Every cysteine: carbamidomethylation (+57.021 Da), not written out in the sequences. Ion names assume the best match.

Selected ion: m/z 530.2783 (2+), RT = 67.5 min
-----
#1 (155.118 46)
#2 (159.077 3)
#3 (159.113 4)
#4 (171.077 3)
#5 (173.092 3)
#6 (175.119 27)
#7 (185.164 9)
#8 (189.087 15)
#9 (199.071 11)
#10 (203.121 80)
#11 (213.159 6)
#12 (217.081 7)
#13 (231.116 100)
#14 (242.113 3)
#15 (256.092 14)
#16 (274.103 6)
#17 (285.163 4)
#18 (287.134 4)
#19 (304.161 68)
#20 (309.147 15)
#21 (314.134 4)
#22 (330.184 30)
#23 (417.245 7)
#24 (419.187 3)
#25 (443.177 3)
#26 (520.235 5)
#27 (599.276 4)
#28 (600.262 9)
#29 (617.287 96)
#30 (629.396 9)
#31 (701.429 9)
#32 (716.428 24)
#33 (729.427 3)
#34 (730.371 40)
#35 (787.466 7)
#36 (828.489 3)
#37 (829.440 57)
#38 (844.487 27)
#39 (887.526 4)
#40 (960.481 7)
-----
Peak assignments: y1 at 175.119, internal VL-CO at 185.164, a2 at 203.121, internal VL at 213.159, b2 at 231.116, y2-NH3 at 287.134, y2 at 304.161, y5++ at 309.147, internal PTD at 314.134, b3 at 330.184, y3 at 419.187, internal PTDE at 443.177, y4 at 520.235, y5-H2O at 599.276, y5-NH3 at 600.262, y5 at 617.287, y6 at 730.371, y7 at 829.440, y8 at 960.481
Ranked matches: {"VMVLPTDER": 0.99}
Modifications: none
Elemental formula: C45H78N12O15S
Calculated mass: 1058.5430 Da
Intensity explained: 73%
From protein: 6-phosphogluconolactonase (pgl, Q5LRS8)
Taxon: Ruegeria pomeroyi
Observed mass: 1058.542 Da
Probable second peptide in the scan: DTGASVILER, 2+, precursor 530.78. Ions: b2 at 217.081, b3 at 274.103, y3 at 417.245, y5 at 629.396, y6 at 716.428, y7 at 787.466, y8 at 844.487

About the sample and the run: Organisms in this study: Alteromonas macleodii and Ruegeria pomeroyi DSS-3. Digested with trypsin. Instrument of acquisition: Orbitrap Fusion.